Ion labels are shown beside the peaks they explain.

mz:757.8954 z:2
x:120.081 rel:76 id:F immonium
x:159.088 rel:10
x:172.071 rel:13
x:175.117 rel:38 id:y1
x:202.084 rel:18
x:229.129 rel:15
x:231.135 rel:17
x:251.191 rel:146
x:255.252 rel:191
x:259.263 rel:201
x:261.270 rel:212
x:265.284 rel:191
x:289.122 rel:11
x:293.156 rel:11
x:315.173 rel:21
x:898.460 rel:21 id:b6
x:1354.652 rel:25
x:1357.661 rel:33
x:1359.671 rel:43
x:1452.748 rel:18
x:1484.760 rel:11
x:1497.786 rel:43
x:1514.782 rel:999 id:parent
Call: [TMTpro]-SSNGTFINSQR (confidence 60%)
Observed mass: 1513.776 Da

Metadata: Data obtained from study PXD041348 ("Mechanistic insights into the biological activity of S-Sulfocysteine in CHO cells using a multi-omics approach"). This sample is of Cricetulus griseus origin. Sample details: run type: fraction series; strain: CHO-K1 GS; material: cells; extract: tryptic peptides, high pH reversed-phase fraction; fraction: fraction 3. Digest: trypsin. Source instrument: timsTOF Pro.